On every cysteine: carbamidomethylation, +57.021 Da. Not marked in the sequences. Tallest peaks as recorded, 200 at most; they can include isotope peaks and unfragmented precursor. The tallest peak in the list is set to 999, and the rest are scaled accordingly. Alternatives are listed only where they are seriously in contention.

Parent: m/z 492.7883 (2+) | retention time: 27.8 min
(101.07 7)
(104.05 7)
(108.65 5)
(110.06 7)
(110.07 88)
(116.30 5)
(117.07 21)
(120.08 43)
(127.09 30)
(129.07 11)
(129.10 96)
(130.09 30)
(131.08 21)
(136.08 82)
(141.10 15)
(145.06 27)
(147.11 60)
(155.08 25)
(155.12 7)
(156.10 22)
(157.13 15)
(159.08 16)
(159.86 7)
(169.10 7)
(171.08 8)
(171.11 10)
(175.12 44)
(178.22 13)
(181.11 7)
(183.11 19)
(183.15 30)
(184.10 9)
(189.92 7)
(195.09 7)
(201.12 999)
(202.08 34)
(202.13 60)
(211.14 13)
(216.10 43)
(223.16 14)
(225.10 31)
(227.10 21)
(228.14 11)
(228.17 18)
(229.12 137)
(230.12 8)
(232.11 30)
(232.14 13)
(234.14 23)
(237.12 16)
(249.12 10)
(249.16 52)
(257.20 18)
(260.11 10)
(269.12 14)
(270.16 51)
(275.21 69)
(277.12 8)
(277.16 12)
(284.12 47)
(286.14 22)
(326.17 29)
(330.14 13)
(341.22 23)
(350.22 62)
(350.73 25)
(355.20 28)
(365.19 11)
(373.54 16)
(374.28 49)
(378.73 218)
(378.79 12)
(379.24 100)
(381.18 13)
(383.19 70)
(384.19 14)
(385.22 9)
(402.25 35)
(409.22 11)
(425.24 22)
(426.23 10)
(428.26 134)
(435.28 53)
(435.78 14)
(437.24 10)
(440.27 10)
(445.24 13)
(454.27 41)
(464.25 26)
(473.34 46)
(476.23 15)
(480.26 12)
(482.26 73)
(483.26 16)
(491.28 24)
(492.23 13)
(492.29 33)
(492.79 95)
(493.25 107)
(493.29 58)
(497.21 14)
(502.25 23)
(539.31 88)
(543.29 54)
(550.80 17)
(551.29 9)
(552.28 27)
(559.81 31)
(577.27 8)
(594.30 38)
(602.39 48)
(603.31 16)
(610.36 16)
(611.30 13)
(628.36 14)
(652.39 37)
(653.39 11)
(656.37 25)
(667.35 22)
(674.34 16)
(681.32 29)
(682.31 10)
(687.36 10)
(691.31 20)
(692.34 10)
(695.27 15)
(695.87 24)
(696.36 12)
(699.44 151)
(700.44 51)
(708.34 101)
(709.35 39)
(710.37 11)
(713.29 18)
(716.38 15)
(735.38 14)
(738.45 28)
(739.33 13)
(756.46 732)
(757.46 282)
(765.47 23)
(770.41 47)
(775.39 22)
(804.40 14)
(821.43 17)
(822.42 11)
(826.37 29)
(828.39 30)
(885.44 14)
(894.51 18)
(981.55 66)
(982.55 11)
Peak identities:
147.11  y1
275.21  y2
374.28  y3
473.34  y4
602.39  y5
699.44  y6
350.22  y6^2
756.46  y7
378.73  y7^2
435.28  y8^2
229.12  b2
286.14  b3
383.19  b4
611.30  b6
710.37  b7
129.10  y1-H2O
130.09  y1-NH3
257.20  y2-H2O
341.22  y6-H2O^2
738.45  y7-H2O
201.12  a2
355.20  a4
492.79  precursor^2
127.09  GP-CO internal
155.08  GP internal
171.11  IG internal
227.10  PE internal
228.17  VK internal
284.12  GPE internal
326.17  PEV internal
425.24  PEVV internal
202.13  a2 iso1
230.12  b2 iso1
350.73  y6^2 iso1
379.24  y7^2 iso1
384.19  b4 iso1
435.78  y8^2 iso1
493.29  precursor^2 iso1
700.44  y6 iso1
757.46  y7 iso1
Ranked matches:
1. DIGPEVVKK (confidence 99%)
Mods: none
Elemental formula: C44H77N11O14
Error: -3.1 ppm
Backbone bonds with an ion: 8 of 8
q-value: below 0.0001
Protein's organism: Homo sapiens
Neutral mass: 983.562 Da

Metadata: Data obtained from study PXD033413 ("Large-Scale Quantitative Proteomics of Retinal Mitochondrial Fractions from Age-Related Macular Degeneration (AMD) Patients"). The analysed material came from Homo sapiens. Recorded for this sample: material: retinal pigment epithelium, organelle-enriched fraction; clinical group: early AMD (Minnesota Grading System stage 2). Digestion of the proteins employed trypsin. The instrument used was Orbitrap Fusion Lumos.